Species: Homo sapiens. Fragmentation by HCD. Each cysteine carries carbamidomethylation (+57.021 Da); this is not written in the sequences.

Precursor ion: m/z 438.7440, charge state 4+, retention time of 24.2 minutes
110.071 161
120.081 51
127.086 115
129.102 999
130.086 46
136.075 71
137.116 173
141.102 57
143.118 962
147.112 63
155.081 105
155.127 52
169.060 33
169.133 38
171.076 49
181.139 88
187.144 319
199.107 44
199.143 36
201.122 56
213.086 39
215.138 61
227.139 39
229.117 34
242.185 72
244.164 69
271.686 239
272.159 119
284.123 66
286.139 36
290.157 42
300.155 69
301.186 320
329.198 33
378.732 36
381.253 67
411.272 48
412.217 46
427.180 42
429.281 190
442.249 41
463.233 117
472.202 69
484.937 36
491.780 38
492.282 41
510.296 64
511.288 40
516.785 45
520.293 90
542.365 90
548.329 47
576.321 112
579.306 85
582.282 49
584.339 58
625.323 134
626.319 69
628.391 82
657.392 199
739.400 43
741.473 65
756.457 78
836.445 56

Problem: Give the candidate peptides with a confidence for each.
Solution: (carb)-LEGELKGPELDVKGPK
Certainty: 99%

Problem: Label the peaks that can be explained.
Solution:
ion	m/z
a(1)+	129.10
y(1)-NH3+	130.09
y(1)+	147.11
y(2)-NH3+	227.14
y(2)+	244.16
int GPE	284.12
b(2)+	286.14
int GEL	300.16
y(3)+	301.19
y(7)++	378.73
y(4)-H2O+	411.27
int KGPE	412.22
y(4)+	429.28
b(4)+	472.20
y(9)++	491.78
y(9)++ M+1	492.28
y(10)-H2O++	511.29
y(10)++	520.29
y(11)++	584.34
y(7)+	756.46